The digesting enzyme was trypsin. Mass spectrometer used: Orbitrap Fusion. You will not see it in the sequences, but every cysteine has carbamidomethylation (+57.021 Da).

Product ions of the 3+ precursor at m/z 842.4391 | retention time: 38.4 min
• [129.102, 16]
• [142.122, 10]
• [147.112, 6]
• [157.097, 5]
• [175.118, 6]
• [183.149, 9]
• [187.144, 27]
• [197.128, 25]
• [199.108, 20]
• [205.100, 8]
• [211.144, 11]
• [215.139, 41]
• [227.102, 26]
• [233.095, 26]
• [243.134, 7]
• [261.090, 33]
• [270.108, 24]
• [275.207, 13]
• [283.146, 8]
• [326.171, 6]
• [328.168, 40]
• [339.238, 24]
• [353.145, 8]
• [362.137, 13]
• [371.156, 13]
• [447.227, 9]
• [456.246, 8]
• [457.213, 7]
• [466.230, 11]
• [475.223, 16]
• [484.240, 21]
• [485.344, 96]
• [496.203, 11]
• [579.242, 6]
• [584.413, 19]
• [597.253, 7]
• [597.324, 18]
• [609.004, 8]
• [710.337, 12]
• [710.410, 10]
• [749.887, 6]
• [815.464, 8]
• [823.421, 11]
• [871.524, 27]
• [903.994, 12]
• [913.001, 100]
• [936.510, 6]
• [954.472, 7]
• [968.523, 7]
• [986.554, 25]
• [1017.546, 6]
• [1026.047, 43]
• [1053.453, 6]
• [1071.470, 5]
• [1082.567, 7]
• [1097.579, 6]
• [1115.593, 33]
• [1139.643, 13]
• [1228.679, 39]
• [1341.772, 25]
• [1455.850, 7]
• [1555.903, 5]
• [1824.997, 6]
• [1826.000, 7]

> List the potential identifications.
LTMEPEPGDTIILEDGTEVPLKK
How sure: high, 99%

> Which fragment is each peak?
m/z 147.112: y1
m/z 275.207: y2
m/z 485.344: y4
m/z 584.413: y5
m/z 871.524: y8
m/z 986.554: y9
m/z 1115.593: y10
m/z 1228.679: y11
m/z 1341.772: y12
m/z 1555.903: y14
m/z 1824.997: y17
m/z 913.001: y17^2+
m/z 1026.047: y19^2+
m/z 215.139: b2
m/z 475.223: b4
m/z 1071.470: b10
m/z 129.102: y1-H2O
m/z 1097.579: y10-H2O
m/z 903.994: y17-H2O^2+
m/z 197.128: b2-H2O
m/z 328.168: b3-H2O
m/z 457.213: b4-H2O
m/z 1053.453: b10-H2O
m/z 187.144: a2
m/z 447.227: a4
m/z 183.149: int(PL-CO)
m/z 199.108: int(EP-CO)
m/z 205.100: int(TM-CO)
m/z 211.144: int(PL)
m/z 227.102: int(EP)
m/z 233.095: int(TM)
m/z 243.134: int(LE)
m/z 261.090: int(ME)
m/z 270.108: int(PGD)
m/z 326.171: int(EVP)
m/z 339.238: int(PLK)
m/z 362.137: int(TME)
m/z 371.156: int(PGDT)
m/z 484.240: int(PGDTI)
m/z 496.203: int(PEPGD)
m/z 597.253: int(PEPGDT)
m/z 597.324: int(PGDTII)
m/z 1826.000: y17 13C

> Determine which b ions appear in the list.
b2, b4 and b10.

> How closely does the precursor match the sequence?
Calculated m/z 842.4400 implies an error of -1.1 ppm.